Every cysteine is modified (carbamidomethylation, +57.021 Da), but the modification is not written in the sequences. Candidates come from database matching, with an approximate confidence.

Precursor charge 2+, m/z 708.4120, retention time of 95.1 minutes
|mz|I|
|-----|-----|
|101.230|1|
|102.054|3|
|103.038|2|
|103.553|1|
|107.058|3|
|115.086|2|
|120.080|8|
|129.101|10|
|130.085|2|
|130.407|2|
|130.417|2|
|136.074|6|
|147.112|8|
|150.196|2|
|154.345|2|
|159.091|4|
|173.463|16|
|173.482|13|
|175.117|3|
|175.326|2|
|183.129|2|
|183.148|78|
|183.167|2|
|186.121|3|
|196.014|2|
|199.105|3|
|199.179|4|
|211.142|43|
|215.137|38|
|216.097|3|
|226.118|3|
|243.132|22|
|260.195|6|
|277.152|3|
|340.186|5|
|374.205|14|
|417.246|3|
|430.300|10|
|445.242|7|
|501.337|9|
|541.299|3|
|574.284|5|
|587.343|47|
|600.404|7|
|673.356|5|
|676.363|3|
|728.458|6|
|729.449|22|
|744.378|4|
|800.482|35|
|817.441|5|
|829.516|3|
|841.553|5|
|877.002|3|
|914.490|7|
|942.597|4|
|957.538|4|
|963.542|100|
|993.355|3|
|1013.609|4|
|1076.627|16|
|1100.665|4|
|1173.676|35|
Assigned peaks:
147.112 → y1 +K
260.195 → y2 +L
430.300 → y4 +GL
501.337 → y5 +A
600.404 → y6 +V
729.449 → y7 +E
800.482 → y8 +A
963.542 → y9 +Y
1076.627 → y10 +I
1173.676 → y11 +P
587.343 → y11^2+
243.132 → b2 +LE
340.186 → b3 +P
129.101 → y1-H2O
130.085 → y1-NH3
215.137 → a2
183.148 → internal-PI-CO
211.142 → internal-PI
277.152 → internal-IY
374.205 → internal-PIY
445.242 → internal-PIYA
574.284 → internal-PIYAE
102.054 → immonium E
136.074 → immonium Y
Match: LEPIYAEVAGLLK
Assignment confidence: confident
Modifications: none; Formula: C67H110N14O19; Calculated monoisotopic mass: 1414.8072 Da; Intensity explained: 78%; Cleavages seen: 10 of 12; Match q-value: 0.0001; From protein: Protein disulfide-isomerase (H4Q32_005533, A0ABQ8N100); Position in protein: 99-111; Species: Labeo rohita; Observed mass: 1414.809 Da

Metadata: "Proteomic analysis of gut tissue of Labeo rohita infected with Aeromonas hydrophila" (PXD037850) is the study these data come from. The sample was sourced from Labeo rohita. Sample details: material: intestine tissue; treatment: vehicle (PBS injection); time: 48 hours post infection. The protease used was trypsin. Fragmentation by HCD; spectra measured on Orbitrap Fusion.